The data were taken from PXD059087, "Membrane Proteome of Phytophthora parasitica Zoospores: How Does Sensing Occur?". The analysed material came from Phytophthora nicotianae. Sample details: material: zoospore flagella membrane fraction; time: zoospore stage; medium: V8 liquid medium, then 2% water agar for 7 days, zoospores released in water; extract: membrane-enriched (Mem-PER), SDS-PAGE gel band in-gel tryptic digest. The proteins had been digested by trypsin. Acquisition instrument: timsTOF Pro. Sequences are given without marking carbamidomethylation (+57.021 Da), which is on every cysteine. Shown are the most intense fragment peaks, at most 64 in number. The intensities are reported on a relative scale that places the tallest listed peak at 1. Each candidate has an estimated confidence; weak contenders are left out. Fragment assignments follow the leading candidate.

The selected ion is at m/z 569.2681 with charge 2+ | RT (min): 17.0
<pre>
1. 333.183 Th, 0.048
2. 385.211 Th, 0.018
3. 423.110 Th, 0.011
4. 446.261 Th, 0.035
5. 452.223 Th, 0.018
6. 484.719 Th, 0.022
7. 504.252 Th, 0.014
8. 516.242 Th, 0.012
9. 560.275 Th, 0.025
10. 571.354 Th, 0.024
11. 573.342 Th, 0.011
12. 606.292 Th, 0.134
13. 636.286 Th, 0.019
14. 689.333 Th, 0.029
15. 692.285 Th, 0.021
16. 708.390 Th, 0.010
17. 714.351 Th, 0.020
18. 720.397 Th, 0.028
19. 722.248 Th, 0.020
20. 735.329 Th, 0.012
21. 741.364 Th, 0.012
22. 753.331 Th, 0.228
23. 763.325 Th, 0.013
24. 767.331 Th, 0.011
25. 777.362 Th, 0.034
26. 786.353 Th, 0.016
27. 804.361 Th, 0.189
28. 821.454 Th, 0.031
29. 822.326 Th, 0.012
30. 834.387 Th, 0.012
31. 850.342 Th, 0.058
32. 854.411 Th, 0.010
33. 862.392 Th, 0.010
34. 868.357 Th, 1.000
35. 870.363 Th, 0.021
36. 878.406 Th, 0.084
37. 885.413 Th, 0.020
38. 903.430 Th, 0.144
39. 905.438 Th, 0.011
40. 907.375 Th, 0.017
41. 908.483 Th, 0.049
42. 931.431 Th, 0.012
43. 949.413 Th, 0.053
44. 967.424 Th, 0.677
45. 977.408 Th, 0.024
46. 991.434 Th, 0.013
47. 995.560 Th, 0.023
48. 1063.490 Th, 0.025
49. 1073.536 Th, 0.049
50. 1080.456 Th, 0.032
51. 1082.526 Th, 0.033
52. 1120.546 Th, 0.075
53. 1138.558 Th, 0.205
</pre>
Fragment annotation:
333.183 → y3
385.211 → b4
446.261 → y4
560.275 → p-H2O++
606.292 → y5
689.333 → y6-CH4SO
692.285 → b6
735.329 → y6-H2O
741.364 → b7-CH4SO
753.331 → y6
804.361 → y7-CH4SO
834.387 → a8
850.342 → y7-H2O
862.392 → b8
868.357 → y7
903.430 → y8-CH4SO
949.413 → y8-H2O
967.424 → y8
991.434 → b9
1063.490 → y9-NH3
Peptide call: GLVDM[Oxidation]CIGEK
Assignment confidence: 99%
Not ruled out: none close
PTMs: oxidation on M5; Formula: C46H80N12O17S2; Theoretical neutral mass: 1136.5206 Da; Precursor mass error: +0.9 ppm; Cleavages seen: 8 of 9; Organism: Phytophthora nicotianae; Observed mass: 1136.522 Da; Residues the ladder does not order: G1-L2